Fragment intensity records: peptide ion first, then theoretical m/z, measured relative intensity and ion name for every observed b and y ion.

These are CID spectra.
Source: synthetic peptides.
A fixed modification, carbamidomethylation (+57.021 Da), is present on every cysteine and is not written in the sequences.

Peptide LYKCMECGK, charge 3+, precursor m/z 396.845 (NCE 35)
'277.155','7' "b(2)"
'364.165','6' "y(3)"
'413.185','1' "b(6) 2+"
'456.690','100' "y(7) 2+"
'493.208','6' "y(4)"
'538.222','81' "y(8) 2+"
'624.248','2' "y(5)"
'784.279','6' "y(6)"

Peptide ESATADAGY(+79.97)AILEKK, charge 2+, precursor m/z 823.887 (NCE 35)
'275.208','6' "y(2)"
'288.119','3' "b(3)"
'389.167','3' "b(4)"
'404.250','7' "y(3)"
'460.204','3' "b(5)"
'472.746','3' "y(7) 2+"
'517.334','17' "y(4)"
'536.776','11' "y(9) 2+"
'575.231','3' "b(6)"
'594.289','6' "y(10) 2+"
'629.808','12' "y(11) 2+"
'630.419','9' "y(5)"
'646.268','3' "b(7)"
'680.331','28' "y(12) 2+"
'701.456','12' "y(6)"
'703.289','7' "b(8)"
'715.850','15' "y(13) 2+"
'750.835','9' "b(14) 2+"
'759.366','100' "y(14) 2+"
'944.485','8' "y(7)"
'946.319','4' "b(9)"
'1001.507','35' "y(8)"
'1017.356','4' "b(10)"
'1072.544','38' "y(9)"
'1130.440','8' "b(11)"
'1187.571','29' "y(10)"
'1243.524','5' "b(12)"
'1258.608','12' "y(11)"
'1359.656','1' "y(12)"
'1372.567','5' "b(13)"
'1500.662','5' "b(14)"

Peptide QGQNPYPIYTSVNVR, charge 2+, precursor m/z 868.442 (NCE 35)
'314.146','2' "b(3)"
'388.230','4' "y(3)"
'428.189','5' "b(4)"
'487.299','2' "y(4)"
'525.242','3' "b(5)"
'574.331','11' "y(5)"
'606.325','1' "y(10) 2+"
'654.851','9' "y(11) 2+"
'675.378','16' "y(6)"
'688.305','12' "b(6)"
'711.872','6' "y(12) 2+"
'775.902','4' "y(13) 2+"
'804.412','2' "y(14) 2+"
'838.442','31' "y(7)"
'898.442','4' "b(8)"
'951.526','3' "y(8)"
'1048.579','100' "y(9)"
'1061.505','4' "b(9)"
'1162.553','2' "b(10)"
'1211.642','8' "y(10)"
'1308.695','48' "y(11)"
'1348.653','2' "b(12)"
'1422.738','9' "y(12)"
'1561.765','1' "b(14)"

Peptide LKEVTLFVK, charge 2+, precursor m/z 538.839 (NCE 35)
'242.186','17' "b(2)"
'246.181','2' "y(2)"
'286.176','1' "b(5) 2+"
'353.729','2' "y(6) 2+"
'371.229','10' "b(3)"
'393.250','4' "y(3)"
'470.297','4' "b(4)"
'482.297','28' "y(8) 2+"
'506.334','4' "y(4)"
'571.345','1' "b(5)"
'607.381','13' "y(5)"
'684.429','2' "b(6)"
'706.450','23' "y(6)"
'831.497','3' "b(7)"
'835.492','100' "y(7)"
'930.566','6' "b(8)"
'963.587','1' "y(8)"

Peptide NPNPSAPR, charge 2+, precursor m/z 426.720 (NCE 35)
'175.119','2' "y(1)"
'212.103','43' "b(2)"
'264.150','9' "y(5) 2+"
'272.172','17' "y(2)"
'321.172','40' "y(6) 2+"
'326.146','14' "b(3)"
'343.209','4' "y(3)"
'369.698','86' "y(7) 2+"
'510.231','2' "b(5)"
'527.294','100' "y(5)"
'581.268','2' "b(6)"
'641.337','14' "y(6)"

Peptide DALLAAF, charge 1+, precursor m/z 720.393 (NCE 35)
'300.155','6' "b(3)"
'413.239','9' "b(4)"
'421.245','4' "y(4)"
'484.277','32' "b(5)"
'534.329','2' "y(5)"
'555.314','100' "b(6)"

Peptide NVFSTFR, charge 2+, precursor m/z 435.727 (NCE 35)
'214.119','28' "b(2)"
'322.187','1' "y(2)"
'361.187','7' "b(3)"
'423.235','2' "y(3)"
'510.267','10' "y(4)"
'657.336','100' "y(5)"

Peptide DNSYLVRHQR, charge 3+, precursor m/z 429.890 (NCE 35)
'175.119','2' "y(1)"
'230.077','10' "b(2)"
'298.672','6' "y(4) 2+"
'317.109','3' "b(3)"
'348.207','10' "y(5) 2+"
'404.749','16' "y(6) 2+"
'424.717','100' "b(7) 2+"
'486.280','26' "y(7) 2+"
'529.796','74' "y(8) 2+"
'557.275','2' "b(9) 2+"
'586.818','2' "y(9) 2+"
'593.257','1' "b(5)"

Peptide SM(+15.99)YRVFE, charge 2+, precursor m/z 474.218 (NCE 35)
'148.060','22' "y(1)"
'235.075','26' "b(2)"
'277.623','2' "b(4) 2+"
'295.129','46' "y(2)"
'327.157','3' "b(5) 2+"
'357.184','11' "y(5) 2+"
'394.197','6' "y(3)"
'398.138','7' "b(3)"
'400.692','44' "b(6) 2+"
'430.702','8' "y(6) 2+"
'550.298','14' "y(4)"
'554.239','14' "b(4)"
'653.308','63' "b(5)"
'713.362','100' "y(5)"
'800.376','82' "b(6)"

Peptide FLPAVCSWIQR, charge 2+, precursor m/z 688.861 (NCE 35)
'261.160','1' "b(2)"
'303.178','1' "y(2)"
'416.262','2' "y(3)"
'528.318','4' "b(5)"
'558.785','100' "y(9) 2+"
'602.341','1' "y(4)"
'849.404','7' "y(6)"
'948.472','2' "y(7)"
'961.460','1' "b(8)"
'1074.544','1' "b(9)"
'1116.562','7' "y(9)"
'1202.603','1' "b(10)"

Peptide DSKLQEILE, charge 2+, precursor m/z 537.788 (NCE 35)
'203.066','2' "b(2)"
'261.145','50' "y(2)"
'331.161','7' "b(3)"
'374.229','11' "y(3)"
'407.719','18' "b(7) 2+"
'444.245','11' "b(4)"
'464.261','76' "b(8) 2+"
'503.271','39' "y(4)"
'572.304','39' "b(5)"
'631.330','12' "y(5)"
'701.346','24' "b(6)"
'744.414','8' "y(6)"
'814.430','100' "b(7)"
'872.509','6' "y(7)"
'927.515','89' "b(8)"

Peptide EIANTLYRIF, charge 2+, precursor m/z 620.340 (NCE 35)
'243.134','7' "b(2)"
'279.170','23' "y(2)"
'314.171','6' "b(3)"
'356.213','3' "y(5) 2+"
'406.737','1' "y(6) 2+"
'428.214','6' "b(4)"
'435.271','39' "y(3)"
'463.758','21' "y(7) 2+"
'481.259','67' "b(8) 2+"
'499.277','9' "y(8) 2+"
'529.262','30' "b(5)"
'537.801','100' "b(9) 2+"
'555.819','4' "y(9) 2+"
'598.335','91' "y(4)"
'642.346','10' "b(6)"
'711.419','24' "y(5)"
'805.409','5' "b(7)"
'812.466','19' "y(6)"
'926.509','17' "y(7)"
'961.510','32' "b(8)"
'997.547','20' "y(8)"
'1074.594','19' "b(9)"